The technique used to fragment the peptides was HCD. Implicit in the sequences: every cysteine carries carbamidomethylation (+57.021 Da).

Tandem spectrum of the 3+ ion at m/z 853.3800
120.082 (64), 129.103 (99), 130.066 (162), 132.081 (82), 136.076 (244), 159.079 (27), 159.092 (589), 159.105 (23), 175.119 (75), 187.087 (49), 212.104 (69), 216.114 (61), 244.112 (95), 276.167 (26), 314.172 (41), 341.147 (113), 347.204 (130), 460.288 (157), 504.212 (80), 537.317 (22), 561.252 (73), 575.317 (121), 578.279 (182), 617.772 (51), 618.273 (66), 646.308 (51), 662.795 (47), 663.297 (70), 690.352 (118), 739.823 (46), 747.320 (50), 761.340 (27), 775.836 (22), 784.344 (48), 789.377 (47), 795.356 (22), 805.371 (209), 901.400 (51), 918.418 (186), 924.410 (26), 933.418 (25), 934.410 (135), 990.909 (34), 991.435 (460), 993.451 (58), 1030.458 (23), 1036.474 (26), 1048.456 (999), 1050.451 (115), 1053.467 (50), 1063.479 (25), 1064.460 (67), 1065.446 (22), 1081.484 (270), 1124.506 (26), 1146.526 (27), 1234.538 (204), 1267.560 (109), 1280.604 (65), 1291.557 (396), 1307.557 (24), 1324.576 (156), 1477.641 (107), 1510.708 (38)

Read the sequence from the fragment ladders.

For the precursor at m/z 853.3800 in charge state 3+, the neutral mass is 2557.118 Da.

Starting from water plus a proton (19.018), the y series reads from the C-terminus:
y1 175.119: +156.101 = R
y2 276.167: +101.048 = T
y3 347.204: +71.037 = A
y4 460.288: +113.084 = L/I
y5 575.317: +115.029 = D
y7 805.371: +230.054 = maybe D + D
y8 934.410: +129.039 = E
y9 991.435: +57.025 = G
y10 1048.456: +57.021 = G
y11 1234.538: +186.082 = W
y12 1291.557: +57.019 = G
y13 1477.641: +186.084 = W
Interval from the last y ion to the full peptide (MH+): 1080.48 = an unassigned stretch

The b-ion series, read from the N-terminus, with a start of 1.007 (one proton):
b ion 578.279: +577.272 = an unassigned stretch
b ion 789.377: +211.098 = possibly N + P (order not shown)
b ion 918.418: +129.041 = E
b ion 1081.484: +163.066 = Y
b ion 1267.560: +186.076 = W
b ion 1324.576: +57.016 = G

What the steps support is [577.272][211.098]EYWGWGGE[230.054]DLATR; they leave the rest open. Each L may be isoleucine.

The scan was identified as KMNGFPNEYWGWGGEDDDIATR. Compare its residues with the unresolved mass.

577.272: KMNGF, 577.268 by calculation
211.098: PN, 211.096 by calculation
230.054: DD, 230.054 by calculation
The whole peptide comes to 2557.097 Da, against 2557.118 measured.

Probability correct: 0.99
Fragment assignments: 120.082 -> immonium F | 136.076 -> immonium Y | 159.092 -> immonium W | 175.119 -> y1 | 212.104 -> int PN | 276.167 -> y2 | 341.147 -> int PNE | 347.204 -> y3 | 460.288 -> y4 | 504.212 -> int PNEY | 561.252 -> b5-NH3 | 575.317 -> y5 | 578.279 -> b5 | 617.772 -> y11++ | 618.273 -> y11++ iso1 | 662.795 -> b11++ | 663.297 -> b11++ iso1 | 747.320 -> b12-NH3++ | 775.836 -> b13-NH3++ | 784.344 -> b13++ | 789.377 -> b7 | 805.371 -> y7 | 918.418 -> b8 | 934.410 -> y8 | 991.435 -> y9 | 1048.456 -> y10 | 1063.479 -> b9-H2O | 1064.460 -> y18++ | 1081.484 -> b9 | 1234.538 -> y11 | 1267.560 -> b10 | 1291.557 -> y12 | 1307.557 -> b11-NH3 | 1324.576 -> b11 | 1477.641 -> y13